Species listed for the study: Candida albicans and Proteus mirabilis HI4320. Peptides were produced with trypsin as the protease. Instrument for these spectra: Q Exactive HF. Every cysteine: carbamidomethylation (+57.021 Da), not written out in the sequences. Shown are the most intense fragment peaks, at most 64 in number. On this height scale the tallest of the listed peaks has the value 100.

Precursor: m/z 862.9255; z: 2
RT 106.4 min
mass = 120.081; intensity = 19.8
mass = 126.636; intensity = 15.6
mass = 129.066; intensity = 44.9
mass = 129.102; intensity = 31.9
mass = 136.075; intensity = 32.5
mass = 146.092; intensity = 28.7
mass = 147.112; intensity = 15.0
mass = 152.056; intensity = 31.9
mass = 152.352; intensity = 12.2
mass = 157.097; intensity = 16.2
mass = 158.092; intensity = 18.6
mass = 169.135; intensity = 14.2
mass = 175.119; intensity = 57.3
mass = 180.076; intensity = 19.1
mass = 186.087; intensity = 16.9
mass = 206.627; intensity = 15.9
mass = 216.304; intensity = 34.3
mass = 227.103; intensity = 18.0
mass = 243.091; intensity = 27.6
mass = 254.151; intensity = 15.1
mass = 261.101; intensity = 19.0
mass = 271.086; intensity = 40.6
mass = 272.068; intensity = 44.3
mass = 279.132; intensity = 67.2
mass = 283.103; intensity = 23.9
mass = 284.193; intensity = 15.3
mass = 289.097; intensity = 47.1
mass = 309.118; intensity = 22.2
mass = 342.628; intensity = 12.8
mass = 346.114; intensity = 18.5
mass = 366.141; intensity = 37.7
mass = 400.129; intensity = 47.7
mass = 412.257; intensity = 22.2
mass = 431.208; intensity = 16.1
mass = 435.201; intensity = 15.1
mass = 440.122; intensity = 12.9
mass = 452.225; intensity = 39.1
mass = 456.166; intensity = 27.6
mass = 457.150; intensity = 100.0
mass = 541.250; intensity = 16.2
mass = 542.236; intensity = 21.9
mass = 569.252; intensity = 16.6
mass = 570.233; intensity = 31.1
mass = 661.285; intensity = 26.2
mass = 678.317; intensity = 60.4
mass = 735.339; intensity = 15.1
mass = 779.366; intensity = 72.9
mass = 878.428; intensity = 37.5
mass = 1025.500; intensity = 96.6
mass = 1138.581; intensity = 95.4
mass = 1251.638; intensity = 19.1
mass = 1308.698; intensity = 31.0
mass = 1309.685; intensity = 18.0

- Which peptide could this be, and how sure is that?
  QCQGIIFVTPEYNR
Chance of being right: 99%
Not ruled out: none

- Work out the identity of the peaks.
  175.119 -> y(1) +R, 452.225 -> y(3) +YN, 678.317 -> y(5) +PE, 779.366 -> y(6) +T, 878.428 -> y(7) +V, 1025.500 -> y(8) +F, 1138.581 -> y(9) +I, 1308.698 -> y(11) +GI, 289.097 -> b(2) +QC, 158.092 -> y(1)-NH3, 435.201 -> y(3)-NH3, 661.285 -> y(5)-NH3, 431.208 -> y(7)-NH3^2+, 271.086 -> b(2)-H2O, 272.068 -> b(2)-NH3, 400.129 -> b(3)-NH3, 456.166 -> b(4)-H2O, 457.150 -> b(4)-NH3, 569.252 -> b(5)-H2O, 570.233 -> b(5)-NH3, 261.101 -> a(2), 186.087 -> internal-QG, 227.103 -> internal-PE, 412.257 -> internal-QGII, 120.081 -> immonium F, 136.075 -> immonium Y

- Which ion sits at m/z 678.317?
  The signal at m/z 678.317 is annotated y(5): the last 5 residues (PEYNR), charge 1+.

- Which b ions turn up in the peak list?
  b2.